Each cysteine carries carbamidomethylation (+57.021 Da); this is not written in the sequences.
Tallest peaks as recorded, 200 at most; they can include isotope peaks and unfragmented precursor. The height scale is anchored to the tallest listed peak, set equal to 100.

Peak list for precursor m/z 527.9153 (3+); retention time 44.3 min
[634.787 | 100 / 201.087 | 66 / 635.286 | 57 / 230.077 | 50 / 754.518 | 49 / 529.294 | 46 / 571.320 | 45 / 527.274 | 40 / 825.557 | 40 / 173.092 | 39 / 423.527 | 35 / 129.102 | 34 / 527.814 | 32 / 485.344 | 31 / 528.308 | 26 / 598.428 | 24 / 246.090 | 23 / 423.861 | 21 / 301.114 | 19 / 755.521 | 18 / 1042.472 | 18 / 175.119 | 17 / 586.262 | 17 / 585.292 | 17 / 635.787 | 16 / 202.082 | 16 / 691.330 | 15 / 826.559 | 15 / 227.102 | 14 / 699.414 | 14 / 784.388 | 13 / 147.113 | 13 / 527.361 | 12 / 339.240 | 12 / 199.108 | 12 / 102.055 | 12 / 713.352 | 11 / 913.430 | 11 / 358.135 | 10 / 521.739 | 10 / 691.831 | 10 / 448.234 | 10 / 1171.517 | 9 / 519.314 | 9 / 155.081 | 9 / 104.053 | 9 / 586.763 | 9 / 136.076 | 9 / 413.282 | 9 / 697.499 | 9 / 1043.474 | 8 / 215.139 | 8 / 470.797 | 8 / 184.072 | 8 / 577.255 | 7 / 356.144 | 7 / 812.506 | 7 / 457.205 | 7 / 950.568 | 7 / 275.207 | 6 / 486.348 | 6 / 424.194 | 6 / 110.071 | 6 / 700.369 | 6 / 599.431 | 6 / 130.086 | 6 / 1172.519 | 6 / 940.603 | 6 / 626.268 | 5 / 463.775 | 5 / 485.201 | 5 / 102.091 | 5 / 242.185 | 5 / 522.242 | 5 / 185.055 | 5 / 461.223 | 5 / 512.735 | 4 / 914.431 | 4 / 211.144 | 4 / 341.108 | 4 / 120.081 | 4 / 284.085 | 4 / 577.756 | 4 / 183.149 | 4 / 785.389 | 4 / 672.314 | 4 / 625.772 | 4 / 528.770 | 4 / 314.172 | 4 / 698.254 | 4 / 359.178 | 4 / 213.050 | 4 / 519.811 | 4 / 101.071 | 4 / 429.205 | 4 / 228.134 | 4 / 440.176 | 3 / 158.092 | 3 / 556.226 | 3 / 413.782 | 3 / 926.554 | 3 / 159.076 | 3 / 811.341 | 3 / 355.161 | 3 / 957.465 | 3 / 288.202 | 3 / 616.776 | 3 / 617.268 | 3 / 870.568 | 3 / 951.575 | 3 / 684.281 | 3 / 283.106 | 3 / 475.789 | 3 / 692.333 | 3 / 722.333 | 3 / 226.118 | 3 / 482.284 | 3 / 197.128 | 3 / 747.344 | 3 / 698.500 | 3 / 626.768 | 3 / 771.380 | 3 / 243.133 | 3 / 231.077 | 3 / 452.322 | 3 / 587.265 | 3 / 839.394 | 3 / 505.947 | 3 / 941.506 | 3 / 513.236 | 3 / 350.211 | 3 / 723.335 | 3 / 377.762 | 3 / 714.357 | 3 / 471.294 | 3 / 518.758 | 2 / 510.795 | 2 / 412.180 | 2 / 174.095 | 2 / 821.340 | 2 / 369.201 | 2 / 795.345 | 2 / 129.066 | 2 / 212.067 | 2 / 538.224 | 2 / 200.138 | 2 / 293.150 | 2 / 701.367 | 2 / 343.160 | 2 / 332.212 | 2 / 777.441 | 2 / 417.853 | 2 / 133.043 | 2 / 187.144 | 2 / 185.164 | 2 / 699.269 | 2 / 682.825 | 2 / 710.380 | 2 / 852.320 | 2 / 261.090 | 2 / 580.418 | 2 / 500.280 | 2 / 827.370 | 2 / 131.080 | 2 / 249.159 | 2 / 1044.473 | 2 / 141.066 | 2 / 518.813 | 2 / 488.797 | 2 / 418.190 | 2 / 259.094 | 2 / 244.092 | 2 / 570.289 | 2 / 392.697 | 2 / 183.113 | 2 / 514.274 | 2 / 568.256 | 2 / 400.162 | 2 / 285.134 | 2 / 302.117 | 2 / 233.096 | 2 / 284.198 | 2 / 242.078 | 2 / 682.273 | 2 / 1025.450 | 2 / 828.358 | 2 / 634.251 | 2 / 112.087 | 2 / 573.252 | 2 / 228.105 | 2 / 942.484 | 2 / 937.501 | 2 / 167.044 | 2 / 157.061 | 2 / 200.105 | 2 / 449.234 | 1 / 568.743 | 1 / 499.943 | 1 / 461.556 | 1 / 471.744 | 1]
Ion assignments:
y(10)(2+): 634.787
b(2): 201.087
y(10)(2+)+i: 635.286
a(2): 173.092
y(10)(3+): 423.527
y(10)(3+)+i: 423.861
y(8): 1042.472
y(1): 175.119
y(9)(2+): 586.262
y(4): 585.292
y(10)(2+)+2i: 635.787
y(11)(2+): 691.330
y(6): 784.388
imm(E): 102.055
y(5): 713.352
y(7): 913.430
y(8)(2+): 521.739
y(11)(2+)+i: 691.831
y(3): 448.234
y(9): 1171.517
y(9)(2+)+i: 586.763
y(8)+i: 1043.474
y(9)-18(2+): 577.255
int. PEE: 356.144
y(10)(3+)+2i: 424.194
imm(H): 110.071
y(9)+i: 1172.519
y(10)-17(2+): 626.268
y(8)(2+)+i: 522.242
y(11)(3+): 461.223
y(8)-18(2+): 512.735
y(7)+i: 914.431
y(9)-18(2+)+i: 577.756
y(6)+i: 785.389
b(3): 314.172
imm(Q): 101.071
y(1)-17: 158.092
int. PEEEA: 556.226
y(2): 288.202
int. PEEEAQ: 684.281
y(11)(2+)+2i: 692.333
y(12)-17(2+): 747.344
y(10)-17(2+)+i: 626.768
y(9)(2+)+2i: 587.265
y(8)-18(2+)+i: 513.236
y(5)+i: 714.357
a(2)+i: 174.095
y(4)(2+): 293.150
imm(C(cam)): 133.043
y(8)+2i: 1044.473
y(6)(2+): 392.697
y(8)-17: 1025.450
imm(R-17): 112.087
y(3)+i: 449.234
y(11)(3+)+i: 461.556
Ranked matches:
1. AELPEEEAQHCIR (high, 99%)
PTMs: only the fixed ones; Formula: C65H104N20O24S; Calculated monoisotopic mass: 1580.7253 Da; Bond coverage: 11 of 12; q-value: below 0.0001; Order not fixed by the main ion series: A1-E2
Looks chimeric with: NDAGVLPLKK (2+, m/z 527.82): y(1) 147.113, b(2) 230.077, y(2) 275.207, b(3) 301.114, b(4) 358.135, b(5) 457.205, y(4) 485.344, b(6) 570.289, y(5) 598.428, y(6) 697.499, y(7) 754.518, y(8) 825.557

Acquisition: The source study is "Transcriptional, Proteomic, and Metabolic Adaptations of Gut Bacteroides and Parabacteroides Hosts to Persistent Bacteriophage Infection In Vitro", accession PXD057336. Protease used: trypsin. Acquisition details: instrument Orbitrap Exploris 480, fragmentation HCD.